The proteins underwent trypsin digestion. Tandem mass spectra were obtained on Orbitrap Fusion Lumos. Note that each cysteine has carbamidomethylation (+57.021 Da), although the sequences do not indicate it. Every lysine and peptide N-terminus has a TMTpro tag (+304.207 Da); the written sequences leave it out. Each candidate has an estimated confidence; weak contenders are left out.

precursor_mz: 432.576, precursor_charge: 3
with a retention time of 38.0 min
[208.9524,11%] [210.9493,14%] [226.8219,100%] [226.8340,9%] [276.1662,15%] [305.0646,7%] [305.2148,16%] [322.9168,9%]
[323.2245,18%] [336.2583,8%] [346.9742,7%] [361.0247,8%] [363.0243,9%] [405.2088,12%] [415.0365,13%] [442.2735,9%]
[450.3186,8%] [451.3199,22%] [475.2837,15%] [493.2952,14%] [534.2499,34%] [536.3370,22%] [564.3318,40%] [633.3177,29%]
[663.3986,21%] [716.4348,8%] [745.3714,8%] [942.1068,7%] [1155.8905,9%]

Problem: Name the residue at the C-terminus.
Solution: Arginine, R.

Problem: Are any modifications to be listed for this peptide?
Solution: No modifications to list.

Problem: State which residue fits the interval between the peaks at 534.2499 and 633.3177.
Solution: The spacing of 99.0678 matches valine (V), whose residue mass is 99.0684.

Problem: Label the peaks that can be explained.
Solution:
- y2+, 276.1662
- y3+, 405.2088
- y4+, 534.2499
- y5+, 633.3177
- b2+, 493.2952
- b3+, 564.3318
- b4+, 663.3986
- b2-H2O+, 475.2837
- a3+, 536.3370
- intact tag, 305.2148

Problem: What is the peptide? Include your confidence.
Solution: TSAVVEETR
Match confidence: 0.99

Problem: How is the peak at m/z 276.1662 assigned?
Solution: mz=276.1662; ion=y2+; description=the last 2 residues (TR), charge 1+